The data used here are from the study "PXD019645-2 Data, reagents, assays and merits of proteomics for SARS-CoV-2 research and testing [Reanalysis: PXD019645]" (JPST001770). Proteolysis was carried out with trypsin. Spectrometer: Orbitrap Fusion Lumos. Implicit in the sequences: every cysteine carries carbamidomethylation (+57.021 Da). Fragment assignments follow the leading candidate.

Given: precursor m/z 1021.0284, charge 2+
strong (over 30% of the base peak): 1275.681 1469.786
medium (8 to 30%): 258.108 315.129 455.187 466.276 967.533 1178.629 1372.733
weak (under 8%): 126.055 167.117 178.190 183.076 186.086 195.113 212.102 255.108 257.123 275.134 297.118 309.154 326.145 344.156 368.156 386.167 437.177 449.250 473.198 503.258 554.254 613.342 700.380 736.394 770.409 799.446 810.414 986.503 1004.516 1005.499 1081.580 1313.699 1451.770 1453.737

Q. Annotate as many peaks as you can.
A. 167.117 -> int PP-CO; 183.076 -> b2-H2O; 186.086 -> int AGG; 195.113 -> int PP; 212.102 -> int PN; 257.123 -> int AGGA; 258.108 -> b3; 297.118 -> b4-H2O; 309.154 -> int PPN; 315.129 -> b4; 368.156 -> b5-H2O; 386.167 -> b5; 449.250 -> y4-NH3; 455.187 -> b6-H2O; 466.276 -> y4; 473.198 -> b6; 503.258 -> int PPPPN; 554.254 -> b7-H2O; 613.342 -> y5; 700.380 -> y6; 799.446 -> y7; 967.533 -> y9; 1081.580 -> y10; 1178.629 -> y11; 1275.681 -> y12; 1372.733 -> y13; 1451.770 -> y14-H2O; 1469.786 -> y14

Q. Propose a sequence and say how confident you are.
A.
1. [Acetyl]-SAGGASVPPPPNPAVSFPPPR (99%)

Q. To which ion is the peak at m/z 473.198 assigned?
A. That peak, m/z 473.198, is b6: the first 6 residues (SAGGAS), charge 1+.